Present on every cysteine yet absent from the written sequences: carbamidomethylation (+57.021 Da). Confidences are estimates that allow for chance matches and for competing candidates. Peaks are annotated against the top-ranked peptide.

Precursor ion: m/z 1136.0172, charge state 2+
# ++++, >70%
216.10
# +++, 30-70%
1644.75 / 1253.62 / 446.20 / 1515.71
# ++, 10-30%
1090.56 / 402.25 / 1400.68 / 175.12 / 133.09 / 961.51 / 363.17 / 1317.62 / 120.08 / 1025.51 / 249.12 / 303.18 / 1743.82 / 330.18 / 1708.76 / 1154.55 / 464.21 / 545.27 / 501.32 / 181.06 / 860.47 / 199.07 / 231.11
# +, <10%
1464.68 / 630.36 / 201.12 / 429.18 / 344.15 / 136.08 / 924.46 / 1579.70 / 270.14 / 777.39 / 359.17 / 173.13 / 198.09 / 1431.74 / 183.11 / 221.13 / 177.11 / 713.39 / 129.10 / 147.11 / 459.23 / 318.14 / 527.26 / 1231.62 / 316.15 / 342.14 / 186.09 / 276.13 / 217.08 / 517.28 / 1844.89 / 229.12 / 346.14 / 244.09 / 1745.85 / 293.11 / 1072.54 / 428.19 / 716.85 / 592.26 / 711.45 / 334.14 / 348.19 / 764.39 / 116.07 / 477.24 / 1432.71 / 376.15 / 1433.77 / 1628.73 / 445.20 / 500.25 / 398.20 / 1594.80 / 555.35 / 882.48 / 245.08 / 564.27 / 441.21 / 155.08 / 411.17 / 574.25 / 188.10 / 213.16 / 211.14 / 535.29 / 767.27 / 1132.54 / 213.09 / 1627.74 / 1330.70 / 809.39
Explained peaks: 175.12: y(1), 303.18: y(2), 402.25: y(3), 501.32: y(4), 630.36: y(5), 777.39: y(6), 924.46: y(7), 1025.51: y(8), 1154.55: y(9), 1317.62: y(10), 1464.68: y(11), 1579.70: y(12), 1708.76: y(13), 216.10: b(2), 363.17: b(3), 464.21: b(4), 713.39: y(6)-CH4SO, 860.47: y(7)-CH4SO, 961.51: y(8)-CH4SO, 1090.56: y(9)-CH4SO, 1253.62: y(10)-CH4SO, 1400.68: y(11)-CH4SO, 1515.71: y(12)-CH4SO, 1644.75: y(13)-CH4SO, 1743.82: y(14)-CH4SO, 198.09: b(2)-H2O, 199.07: b(2)-NH3, 346.14: b(3)-NH3, 446.20: b(4)-H2O, 545.27: b(5)-H2O, 188.10: a(2), 173.13: int TV-CO, 183.11: int TV-H2O, 201.12: int TV, 217.08: int ED-CO, 221.13: int FT-CO, 229.12: int VE, 231.11: int FT-H2O, 245.08: int ED, 249.12: int FT, 276.13: int QF, 293.11: int YE, 330.18: int FTV-H2O, 344.15: int VED, 348.19: int FTV, 376.15: int M(ox)EV, 445.20: int TVED, 477.24: int FTVE, 120.08: imm(F), 136.08: imm(Y)
Peptide: SQFTVEDFYETFM(ox)EVVQR, 0.99
Chemical formula: C102H147N23O34S
Monoisotopic mass: 2270.0202 Da
Bond coverage: 16 of 17
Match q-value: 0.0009
Observed mass: 2270.020 Da
Peptide ends: one end was not made by the enzyme
Order not shown by the fragments: S1-Q2

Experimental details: The study's record names Spodoptera frugiperda and Trichoplusia ni. Sample details: strain: Sf21; material: cells; extract: tryptic peptides, high pH reversed-phase prefractionated; method: MaxQuant Andromeda peak list, HCD FTMS. Protease for the digest: trypsin. The software merged each recognised isotope cluster into one peak at charge 1.